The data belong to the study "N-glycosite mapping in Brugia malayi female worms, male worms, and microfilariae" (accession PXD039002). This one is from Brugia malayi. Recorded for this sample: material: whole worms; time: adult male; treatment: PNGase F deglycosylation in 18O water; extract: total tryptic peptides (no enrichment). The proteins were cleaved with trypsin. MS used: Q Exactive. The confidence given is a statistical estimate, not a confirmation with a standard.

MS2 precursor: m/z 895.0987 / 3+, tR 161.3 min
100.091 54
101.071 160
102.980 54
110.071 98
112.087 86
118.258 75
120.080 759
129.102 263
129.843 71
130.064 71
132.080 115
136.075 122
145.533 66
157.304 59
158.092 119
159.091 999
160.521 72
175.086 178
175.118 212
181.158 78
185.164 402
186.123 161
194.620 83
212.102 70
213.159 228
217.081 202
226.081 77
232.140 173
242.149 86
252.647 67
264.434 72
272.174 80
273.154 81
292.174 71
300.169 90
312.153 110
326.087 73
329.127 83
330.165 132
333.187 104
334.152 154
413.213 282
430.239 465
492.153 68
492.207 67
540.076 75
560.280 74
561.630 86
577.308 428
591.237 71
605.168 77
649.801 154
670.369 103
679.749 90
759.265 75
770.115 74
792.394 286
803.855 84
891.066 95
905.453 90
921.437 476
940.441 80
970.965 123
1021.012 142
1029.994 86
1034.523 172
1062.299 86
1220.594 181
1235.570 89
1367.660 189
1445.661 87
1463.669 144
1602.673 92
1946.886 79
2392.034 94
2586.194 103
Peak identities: y1 +R 175.12, y2 +G 232.14, y3 +T 333.19, y4 +P 430.24, y5 +F 577.31, y7 +SQ 792.39, y8 +E 921.44, y9 +L 1034.52, y10 +W 1220.59, y11 +F 1367.66, b2 +VI 213.16, b6 670.37, b13 1463.67, y1-NH3 158.09, y4-NH3 413.21, y5-NH3 560.28, b13-H2O 1445.66, a2 185.16, int(SE) 217.08, int(LQ) 242.15, int(WL-CO) 272.17, int(WL) 300.17, int(ISE-H2O) 312.15, int(ISE) 330.17, int(FW) 334.15, int(ESQF) 492.21, immonium Q 101.07, immonium R-NH3 112.09, immonium F 120.08, immonium W 159.09
Call: VISELQC[+57.0215]GENSVFWLESQFPTGR (confidence 99%)
PTMs: carbamidomethylation on C7 | Molecular formula: C119H179N31O38S | Theoretical neutral mass: 2682.2748 Da | Mass error: -0.2 ppm | Matched intensity: 63% | Protein's organism: Brugia malayi | Neutral mass: 2682.274 Da | Order not fixed by the main ion series: V1-I2, S3-Q6, C7-V12, S17-Q18